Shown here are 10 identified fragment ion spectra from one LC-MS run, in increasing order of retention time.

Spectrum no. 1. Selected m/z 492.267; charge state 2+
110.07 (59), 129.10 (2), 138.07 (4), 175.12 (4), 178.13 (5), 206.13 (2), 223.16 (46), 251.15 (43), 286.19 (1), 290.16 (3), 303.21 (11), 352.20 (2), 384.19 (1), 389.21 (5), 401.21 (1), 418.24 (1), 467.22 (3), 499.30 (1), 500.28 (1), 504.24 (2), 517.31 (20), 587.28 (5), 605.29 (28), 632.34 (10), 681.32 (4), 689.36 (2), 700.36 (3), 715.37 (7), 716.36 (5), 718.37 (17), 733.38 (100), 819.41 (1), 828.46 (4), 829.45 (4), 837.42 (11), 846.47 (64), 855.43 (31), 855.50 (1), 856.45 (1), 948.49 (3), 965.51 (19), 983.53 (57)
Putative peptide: HLTDVDRK
Match probability: 0.99
Fragment annotation: 733.38 -> y6, 846.47 -> y7, 110.07 -> imm(H), 983.53 -> p, 223.16 -> a2, 251.15 -> b2, 517.31 -> y4, 303.21 -> y2, 837.42 -> b7, 632.34 -> y5, 715.37 -> y6-H2O, 828.46 -> y7-H2O, 681.32 -> b6, 467.22 -> b4, 129.10 -> y1-H2O, 352.20 -> b3, 286.19 -> y2-NH3, 819.41 -> b7-H2O, 499.30 -> y4-H2O, 401.21 -> y3-NH3, 418.24 -> y3, 500.28 -> y4-NH3

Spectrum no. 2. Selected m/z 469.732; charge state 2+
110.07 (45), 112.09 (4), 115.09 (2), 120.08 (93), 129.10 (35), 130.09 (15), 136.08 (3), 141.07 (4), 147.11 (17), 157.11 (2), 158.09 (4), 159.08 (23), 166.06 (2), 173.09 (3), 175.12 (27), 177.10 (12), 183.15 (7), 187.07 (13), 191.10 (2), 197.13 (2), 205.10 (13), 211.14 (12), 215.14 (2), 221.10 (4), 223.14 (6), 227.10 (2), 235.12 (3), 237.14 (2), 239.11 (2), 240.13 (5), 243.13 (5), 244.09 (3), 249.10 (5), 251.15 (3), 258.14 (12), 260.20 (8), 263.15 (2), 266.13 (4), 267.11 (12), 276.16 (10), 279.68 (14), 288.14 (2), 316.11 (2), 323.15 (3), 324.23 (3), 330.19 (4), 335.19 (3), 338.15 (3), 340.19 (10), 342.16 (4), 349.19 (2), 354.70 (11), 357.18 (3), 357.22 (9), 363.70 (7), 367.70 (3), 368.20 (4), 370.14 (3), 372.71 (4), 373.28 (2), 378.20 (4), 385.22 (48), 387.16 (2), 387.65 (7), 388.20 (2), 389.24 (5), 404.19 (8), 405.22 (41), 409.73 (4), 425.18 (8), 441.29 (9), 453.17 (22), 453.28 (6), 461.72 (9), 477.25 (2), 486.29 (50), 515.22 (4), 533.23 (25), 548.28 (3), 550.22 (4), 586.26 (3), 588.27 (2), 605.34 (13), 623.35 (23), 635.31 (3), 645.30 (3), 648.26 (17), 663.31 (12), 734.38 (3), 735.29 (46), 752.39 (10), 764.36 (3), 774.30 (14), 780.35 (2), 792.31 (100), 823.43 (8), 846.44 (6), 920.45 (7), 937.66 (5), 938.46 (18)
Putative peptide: DAEHPIEK
Match probability: 0.99
Fragment annotation: 486.29 -> y4, 110.07 -> imm(H), 129.10 -> y1-H2O, 623.35 -> y5, 159.08 -> a2, 453.17 -> b4, 938.46 -> p, 147.11 -> y1, 130.09 -> y1-NH3, 605.34 -> y5-H2O, 187.07 -> b2, 663.31 -> b6, 258.14 -> y2-H2O, 340.19 -> int(PIE), 276.16 -> y2, 752.39 -> y6, 425.18 -> a4, 823.43 -> y7, 389.24 -> y3, 550.22 -> b5, 734.38 -> y6-H2O, 645.30 -> b6-H2O, 338.15 -> int(AEH), 635.31 -> a6, 367.70 -> y6-H2O++, 477.25 -> int(EHPI), 316.11 -> b3

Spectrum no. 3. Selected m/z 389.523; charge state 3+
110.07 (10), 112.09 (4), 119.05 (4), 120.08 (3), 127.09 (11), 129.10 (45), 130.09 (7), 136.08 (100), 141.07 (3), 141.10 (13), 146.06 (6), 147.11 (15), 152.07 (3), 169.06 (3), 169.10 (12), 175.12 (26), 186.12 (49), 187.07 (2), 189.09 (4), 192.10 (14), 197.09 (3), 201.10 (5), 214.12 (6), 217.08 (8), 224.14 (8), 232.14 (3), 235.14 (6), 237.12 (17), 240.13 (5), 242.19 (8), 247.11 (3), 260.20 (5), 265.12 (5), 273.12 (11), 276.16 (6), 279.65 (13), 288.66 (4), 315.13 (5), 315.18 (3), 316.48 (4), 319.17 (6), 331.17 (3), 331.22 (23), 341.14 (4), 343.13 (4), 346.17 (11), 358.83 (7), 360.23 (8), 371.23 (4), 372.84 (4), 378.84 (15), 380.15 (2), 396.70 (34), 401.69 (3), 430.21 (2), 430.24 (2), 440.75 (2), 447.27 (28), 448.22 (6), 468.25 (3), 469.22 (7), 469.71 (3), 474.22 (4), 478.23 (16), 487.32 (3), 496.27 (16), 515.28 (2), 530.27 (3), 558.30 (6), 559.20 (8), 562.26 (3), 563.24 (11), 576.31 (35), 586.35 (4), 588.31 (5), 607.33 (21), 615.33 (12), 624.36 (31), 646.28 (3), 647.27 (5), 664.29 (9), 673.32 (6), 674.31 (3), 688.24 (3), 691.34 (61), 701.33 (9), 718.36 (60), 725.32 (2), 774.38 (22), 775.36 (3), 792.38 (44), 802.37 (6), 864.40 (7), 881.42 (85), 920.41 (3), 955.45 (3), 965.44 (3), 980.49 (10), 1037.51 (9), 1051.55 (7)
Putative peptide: EGVYGNTDRR
Match probability: 0.99
Fragment annotation: 136.08 -> imm(Y), 881.42 -> y7, 718.36 -> y6, 175.12 -> y1, 331.22 -> y2, 980.49 -> y8, 1037.51 -> y9, 701.33 -> y6-NH3, 864.40 -> y7-NH3, 112.09 -> imm(R-NH3), 169.06 -> b2-H2O, 530.27 -> y4-NH3, 331.17 -> y5++, 187.07 -> b2

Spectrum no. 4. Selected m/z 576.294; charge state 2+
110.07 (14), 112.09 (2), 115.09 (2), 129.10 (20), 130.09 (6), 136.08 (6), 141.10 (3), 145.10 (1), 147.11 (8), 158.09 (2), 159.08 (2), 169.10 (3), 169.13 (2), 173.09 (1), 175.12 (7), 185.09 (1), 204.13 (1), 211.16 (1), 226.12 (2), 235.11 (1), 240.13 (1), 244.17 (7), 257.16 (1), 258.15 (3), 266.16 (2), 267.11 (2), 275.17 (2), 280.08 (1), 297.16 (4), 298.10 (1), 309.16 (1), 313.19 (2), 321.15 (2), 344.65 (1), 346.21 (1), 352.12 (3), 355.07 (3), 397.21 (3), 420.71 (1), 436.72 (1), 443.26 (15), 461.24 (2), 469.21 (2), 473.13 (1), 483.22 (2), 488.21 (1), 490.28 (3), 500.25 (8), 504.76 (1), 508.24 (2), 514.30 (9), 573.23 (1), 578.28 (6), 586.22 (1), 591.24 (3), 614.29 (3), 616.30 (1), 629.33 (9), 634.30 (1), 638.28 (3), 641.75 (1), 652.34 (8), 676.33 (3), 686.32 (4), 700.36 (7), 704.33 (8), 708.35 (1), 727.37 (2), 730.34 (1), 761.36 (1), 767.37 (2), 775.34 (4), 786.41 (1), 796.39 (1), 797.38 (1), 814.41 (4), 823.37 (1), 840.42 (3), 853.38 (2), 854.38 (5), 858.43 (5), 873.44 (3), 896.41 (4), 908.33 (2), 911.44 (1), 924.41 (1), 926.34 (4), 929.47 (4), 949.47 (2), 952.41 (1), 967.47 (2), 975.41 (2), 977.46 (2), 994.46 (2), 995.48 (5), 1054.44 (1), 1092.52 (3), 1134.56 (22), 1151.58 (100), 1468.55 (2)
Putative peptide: RVEDNLSYR
Match probability: 0.90
Fragment annotation: 1151.58 -> p, 652.34 -> y5, 500.25 -> b4, 175.12 -> y1, 136.08 -> imm(Y), 995.48 -> y8, 896.41 -> y7, 814.41 -> b7, 614.29 -> b5, 767.37 -> y6, 977.46 -> b8, 321.15 -> y2-NH3, 158.09 -> y1-NH3, 112.09 -> imm(R-NH3), 727.37 -> b6, 483.22 -> b4-NH3, 797.38 -> b7-NH3, 786.41 -> a7, 796.39 -> b7-H2O

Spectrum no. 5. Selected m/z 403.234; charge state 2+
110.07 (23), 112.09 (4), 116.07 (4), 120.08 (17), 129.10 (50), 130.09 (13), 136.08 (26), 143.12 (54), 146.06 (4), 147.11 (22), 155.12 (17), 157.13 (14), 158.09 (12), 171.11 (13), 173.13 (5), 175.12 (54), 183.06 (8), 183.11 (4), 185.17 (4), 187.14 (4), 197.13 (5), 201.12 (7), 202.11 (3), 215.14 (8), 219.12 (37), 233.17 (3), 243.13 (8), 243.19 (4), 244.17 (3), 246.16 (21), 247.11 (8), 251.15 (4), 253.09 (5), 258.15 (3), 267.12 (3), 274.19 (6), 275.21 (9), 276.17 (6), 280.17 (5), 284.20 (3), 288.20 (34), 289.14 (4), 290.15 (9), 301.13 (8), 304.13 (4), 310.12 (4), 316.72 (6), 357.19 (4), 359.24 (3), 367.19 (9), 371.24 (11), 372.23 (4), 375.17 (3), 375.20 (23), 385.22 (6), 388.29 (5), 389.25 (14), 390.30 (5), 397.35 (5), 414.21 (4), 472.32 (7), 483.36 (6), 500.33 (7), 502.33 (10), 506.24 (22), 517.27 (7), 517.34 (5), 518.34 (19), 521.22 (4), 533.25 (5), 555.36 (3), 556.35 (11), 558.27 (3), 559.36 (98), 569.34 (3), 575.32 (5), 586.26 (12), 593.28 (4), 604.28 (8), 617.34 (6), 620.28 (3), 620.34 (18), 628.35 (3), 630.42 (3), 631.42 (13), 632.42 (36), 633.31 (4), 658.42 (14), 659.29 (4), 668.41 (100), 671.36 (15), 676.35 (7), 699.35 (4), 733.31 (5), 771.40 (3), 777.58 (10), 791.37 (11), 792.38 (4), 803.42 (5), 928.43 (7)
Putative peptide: M[Oxidation]VGIITR
Match probability: 0.99
Fragment annotation: 559.36 -> y5, 175.12 -> y1, 219.12 -> a2, 658.42 -> y6, 389.25 -> y3, 158.09 -> y1-NH3, 371.24 -> y3-H2O, 502.33 -> y4, 247.11 -> b2, 276.17 -> y2, 183.11 -> b2-CH4SO, 112.09 -> imm(R-NH3), 304.13 -> b3, 372.23 -> y3-NH3, 284.20 -> int(GII)
Probable co-eluting peptide: LYHDGLMEAR (3+), giving 246.16 -> y2, 375.20 -> y3, 414.21 -> b3, 506.24 -> y4, 586.26 -> b5, 676.35 -> y6, 699.35 -> b6, 791.37 -> y7, 928.43 -> y8

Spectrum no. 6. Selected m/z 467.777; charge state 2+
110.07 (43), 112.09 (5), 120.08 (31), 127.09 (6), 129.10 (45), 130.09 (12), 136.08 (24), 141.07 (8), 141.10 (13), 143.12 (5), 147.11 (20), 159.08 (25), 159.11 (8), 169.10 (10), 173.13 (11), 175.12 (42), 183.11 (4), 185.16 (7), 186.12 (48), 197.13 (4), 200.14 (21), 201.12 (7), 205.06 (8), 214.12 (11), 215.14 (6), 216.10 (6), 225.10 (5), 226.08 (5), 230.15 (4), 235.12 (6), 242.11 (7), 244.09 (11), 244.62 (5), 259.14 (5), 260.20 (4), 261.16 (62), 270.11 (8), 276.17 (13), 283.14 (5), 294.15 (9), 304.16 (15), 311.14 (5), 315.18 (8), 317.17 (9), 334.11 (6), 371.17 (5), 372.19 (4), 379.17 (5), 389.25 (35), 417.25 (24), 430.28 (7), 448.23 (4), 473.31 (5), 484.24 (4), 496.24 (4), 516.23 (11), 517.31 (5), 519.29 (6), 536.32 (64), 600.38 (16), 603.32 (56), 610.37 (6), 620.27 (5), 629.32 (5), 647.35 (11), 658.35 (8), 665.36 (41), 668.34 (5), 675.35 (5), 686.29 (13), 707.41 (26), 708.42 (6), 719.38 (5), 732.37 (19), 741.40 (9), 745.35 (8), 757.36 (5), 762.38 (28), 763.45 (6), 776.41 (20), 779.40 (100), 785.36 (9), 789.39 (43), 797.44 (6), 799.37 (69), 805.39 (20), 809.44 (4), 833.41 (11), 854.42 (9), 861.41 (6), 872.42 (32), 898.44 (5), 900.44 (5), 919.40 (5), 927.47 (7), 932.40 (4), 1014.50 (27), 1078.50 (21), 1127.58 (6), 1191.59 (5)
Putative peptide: NLPHVNLK
Match probability: 0.90
Fragment annotation: 129.10 -> y1-H2O, 110.07 -> imm(H), 200.14 -> a2, 147.11 -> y1, 130.09 -> y1-NH3, 610.37 -> y5, 473.31 -> y4, 260.20 -> y2
Probable co-eluting peptide: M[Oxidation]GEWIER (2+), giving 175.12 -> y1, 205.06 -> b2, 304.16 -> y2, 334.11 -> b3, 417.25 -> y3, 603.32 -> y4, 732.37 -> y5, 789.39 -> y6

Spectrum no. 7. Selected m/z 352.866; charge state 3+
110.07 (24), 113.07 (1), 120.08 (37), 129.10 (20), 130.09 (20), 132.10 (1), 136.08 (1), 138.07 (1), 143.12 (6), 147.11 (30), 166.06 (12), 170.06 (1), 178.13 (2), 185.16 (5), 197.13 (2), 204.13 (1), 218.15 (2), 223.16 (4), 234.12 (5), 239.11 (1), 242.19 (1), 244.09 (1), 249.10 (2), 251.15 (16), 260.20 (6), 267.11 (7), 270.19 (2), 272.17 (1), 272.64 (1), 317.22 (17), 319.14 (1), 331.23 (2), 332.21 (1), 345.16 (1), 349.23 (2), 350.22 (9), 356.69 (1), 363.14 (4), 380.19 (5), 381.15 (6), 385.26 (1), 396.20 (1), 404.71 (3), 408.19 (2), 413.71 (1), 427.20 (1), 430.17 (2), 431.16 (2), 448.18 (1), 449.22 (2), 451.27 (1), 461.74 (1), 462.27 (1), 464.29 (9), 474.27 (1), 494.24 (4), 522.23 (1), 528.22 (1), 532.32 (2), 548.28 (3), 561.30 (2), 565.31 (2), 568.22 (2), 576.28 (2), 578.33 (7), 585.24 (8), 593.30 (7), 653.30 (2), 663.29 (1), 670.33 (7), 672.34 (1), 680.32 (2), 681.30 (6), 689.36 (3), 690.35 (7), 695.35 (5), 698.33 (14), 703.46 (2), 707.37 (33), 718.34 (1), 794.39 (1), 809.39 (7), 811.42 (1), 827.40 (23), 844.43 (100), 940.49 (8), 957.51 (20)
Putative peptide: VIHENFGLK
Match probability: 0.99
Fragment annotation: 844.43 -> y7, 120.08 -> imm(F), 707.37 -> y6, 147.11 -> y1, 110.07 -> imm(H), 827.40 -> y7-NH3, 129.10 -> y1-H2O, 957.51 -> y8, 130.09 -> y1-NH3, 317.22 -> y3, 251.15 -> int(IH), 464.29 -> y4, 350.22 -> b3, 940.49 -> y8-NH3, 578.33 -> y5, 690.35 -> y6-NH3, 593.30 -> b5, 267.11 -> int(HE), 381.15 -> int(HEN), 260.20 -> y2, 380.19 -> int(IHE), 185.16 -> a2, 223.16 -> int(IH-CO), 363.14 -> int(HEN-H2O), 494.24 -> int(IHEN), 689.36 -> y6-H2O, 576.28 -> b5-NH3, 249.10 -> int(HE-H2O), 565.31 -> a5, 561.30 -> y5-NH3, 239.11 -> int(HE-CO), 528.22 -> int(HENF), 413.71 -> y7-H2O++, 319.14 -> int(NFG), 332.21 -> b3-H2O, 244.09 -> int(EN), 448.18 -> int(ENFG), 242.19 -> y2-H2O

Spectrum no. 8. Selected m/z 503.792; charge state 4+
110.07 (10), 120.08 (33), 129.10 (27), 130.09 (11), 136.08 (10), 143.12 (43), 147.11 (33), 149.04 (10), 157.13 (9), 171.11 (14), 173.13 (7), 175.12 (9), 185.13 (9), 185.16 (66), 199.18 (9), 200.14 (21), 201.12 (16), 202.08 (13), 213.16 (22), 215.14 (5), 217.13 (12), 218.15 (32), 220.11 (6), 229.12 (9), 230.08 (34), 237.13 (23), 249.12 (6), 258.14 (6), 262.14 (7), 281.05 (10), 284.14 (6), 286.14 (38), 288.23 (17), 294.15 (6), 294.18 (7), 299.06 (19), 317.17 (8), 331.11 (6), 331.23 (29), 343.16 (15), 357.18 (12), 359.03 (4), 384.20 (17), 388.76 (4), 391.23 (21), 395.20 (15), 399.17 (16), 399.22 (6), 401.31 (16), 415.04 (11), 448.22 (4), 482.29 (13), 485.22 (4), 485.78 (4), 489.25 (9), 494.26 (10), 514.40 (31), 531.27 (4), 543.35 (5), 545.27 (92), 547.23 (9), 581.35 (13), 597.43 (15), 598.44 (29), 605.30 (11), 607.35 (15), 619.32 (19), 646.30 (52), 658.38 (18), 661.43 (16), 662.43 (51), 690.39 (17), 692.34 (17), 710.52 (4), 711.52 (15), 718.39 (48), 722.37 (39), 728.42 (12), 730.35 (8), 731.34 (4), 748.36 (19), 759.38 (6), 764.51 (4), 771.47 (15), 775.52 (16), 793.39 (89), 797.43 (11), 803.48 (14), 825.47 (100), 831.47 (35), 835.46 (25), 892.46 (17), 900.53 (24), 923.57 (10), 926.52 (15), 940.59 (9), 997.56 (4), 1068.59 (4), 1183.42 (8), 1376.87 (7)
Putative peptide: YRPTSLIIAATPFVHVAR
Match probability: 0.99
Fragment annotation: 825.47 -> y7, 718.39 -> b6, 831.47 -> b7, 120.08 -> imm(F), 690.39 -> a6, 926.52 -> y8, 803.48 -> a7, 482.29 -> y4, 581.35 -> y5, 728.42 -> y6, 605.30 -> b5, 136.08 -> imm(Y), 110.07 -> imm(H), 175.12 -> y1, 294.15 -> b5-H2O++, 1068.59 -> y10, 997.56 -> y9
Probable co-eluting peptide: VHFFDIENNPFK (3+), giving 147.11 -> y1, 237.13 -> b2, 294.18 -> y2, 384.20 -> b3, 391.23 -> y3, 531.27 -> b4, 619.32 -> y5, 646.30 -> b5, 748.36 -> y6, 759.38 -> b6

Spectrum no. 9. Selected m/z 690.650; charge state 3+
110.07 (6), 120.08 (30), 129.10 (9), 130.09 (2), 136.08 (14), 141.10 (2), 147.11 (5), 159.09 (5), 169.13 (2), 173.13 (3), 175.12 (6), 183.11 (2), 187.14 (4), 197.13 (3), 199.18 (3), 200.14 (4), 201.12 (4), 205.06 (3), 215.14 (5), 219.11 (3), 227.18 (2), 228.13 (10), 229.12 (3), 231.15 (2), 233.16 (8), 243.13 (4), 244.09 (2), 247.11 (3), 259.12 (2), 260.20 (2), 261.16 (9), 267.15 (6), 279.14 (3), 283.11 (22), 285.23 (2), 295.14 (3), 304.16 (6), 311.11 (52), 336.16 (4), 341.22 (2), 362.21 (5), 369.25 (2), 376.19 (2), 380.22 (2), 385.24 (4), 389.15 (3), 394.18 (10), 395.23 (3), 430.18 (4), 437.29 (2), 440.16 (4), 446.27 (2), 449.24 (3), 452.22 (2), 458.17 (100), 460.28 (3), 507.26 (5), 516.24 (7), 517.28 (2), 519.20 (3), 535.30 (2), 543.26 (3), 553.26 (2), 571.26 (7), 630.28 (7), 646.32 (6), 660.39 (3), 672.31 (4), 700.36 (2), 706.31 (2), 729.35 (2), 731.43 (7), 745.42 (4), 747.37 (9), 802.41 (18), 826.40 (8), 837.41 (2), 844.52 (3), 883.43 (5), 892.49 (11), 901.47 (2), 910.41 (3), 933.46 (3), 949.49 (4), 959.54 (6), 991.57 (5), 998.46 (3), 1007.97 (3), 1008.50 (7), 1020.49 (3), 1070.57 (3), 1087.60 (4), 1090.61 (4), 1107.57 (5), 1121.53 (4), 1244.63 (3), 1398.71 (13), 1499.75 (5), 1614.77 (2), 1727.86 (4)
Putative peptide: KFDEWFGYNGPVNPDER
Match probability: 0.99
Fragment annotation: 120.08 -> imm(F), 136.08 -> imm(Y), 826.40 -> y7, 630.28 -> y5, 516.24 -> y4, 175.12 -> y1, 304.16 -> y2, 883.43 -> y8, 159.09 -> imm(W), 910.41 -> b7, 729.35 -> y6, 706.31 -> b5
Probable co-eluting peptide: MEQVFALDIGTR (2+), giving 389.15 -> b3, 446.27 -> y4, 745.42 -> y7, 892.49 -> y8

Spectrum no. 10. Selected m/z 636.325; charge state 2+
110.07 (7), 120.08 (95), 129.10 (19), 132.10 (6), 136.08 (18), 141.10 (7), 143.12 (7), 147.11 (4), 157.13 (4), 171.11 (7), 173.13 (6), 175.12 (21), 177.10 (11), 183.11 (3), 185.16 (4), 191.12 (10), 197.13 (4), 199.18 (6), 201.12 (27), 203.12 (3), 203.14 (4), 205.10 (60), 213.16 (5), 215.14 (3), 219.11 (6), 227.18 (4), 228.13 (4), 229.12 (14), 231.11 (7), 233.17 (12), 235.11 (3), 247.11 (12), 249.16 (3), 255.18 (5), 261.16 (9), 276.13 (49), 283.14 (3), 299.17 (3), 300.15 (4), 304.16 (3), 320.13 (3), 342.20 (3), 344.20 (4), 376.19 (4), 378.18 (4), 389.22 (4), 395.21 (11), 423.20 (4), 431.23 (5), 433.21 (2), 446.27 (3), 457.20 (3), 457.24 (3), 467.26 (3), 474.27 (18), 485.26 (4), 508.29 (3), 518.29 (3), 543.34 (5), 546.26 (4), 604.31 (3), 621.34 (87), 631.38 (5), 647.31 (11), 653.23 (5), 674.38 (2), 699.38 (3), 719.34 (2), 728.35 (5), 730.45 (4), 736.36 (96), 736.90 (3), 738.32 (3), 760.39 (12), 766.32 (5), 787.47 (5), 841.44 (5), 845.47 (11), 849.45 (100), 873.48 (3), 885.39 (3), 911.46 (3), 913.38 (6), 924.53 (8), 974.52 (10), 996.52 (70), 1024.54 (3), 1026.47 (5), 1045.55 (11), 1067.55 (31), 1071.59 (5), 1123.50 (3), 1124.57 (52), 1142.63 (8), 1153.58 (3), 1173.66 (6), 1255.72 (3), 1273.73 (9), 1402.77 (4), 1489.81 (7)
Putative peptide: FGAFLDFGLER
Match probability: 0.99
Fragment annotation: 849.45 -> y7, 736.36 -> y6, 120.08 -> imm(F), 621.34 -> y5, 996.52 -> y8, 205.10 -> b2, 1124.57 -> y10, 276.13 -> b3, 1067.55 -> y9, 201.12 -> int(LD-CO), 175.12 -> y1, 474.27 -> y4, 229.12 -> int(LD), 233.17 -> int(FL-CO), 177.10 -> a2, 395.21 -> a4, 191.12 -> int(AF-CO), 261.16 -> int(FL), 171.11 -> int(GL), 143.12 -> int(GL-CO), 219.11 -> int(AF), 423.20 -> b4, 376.19 -> int(FLD), 300.15 -> int(GLE), 389.22 -> int(GAFL), 604.31 -> y5-NH3, 304.16 -> y2, 320.13 -> int(DFG), 457.24 -> y4-NH3, 433.21 -> int(LDFG), 719.34 -> y6-NH3

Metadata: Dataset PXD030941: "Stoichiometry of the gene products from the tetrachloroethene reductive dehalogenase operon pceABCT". Digestion was done with trypsin. Instrument: Orbitrap Exploris 480.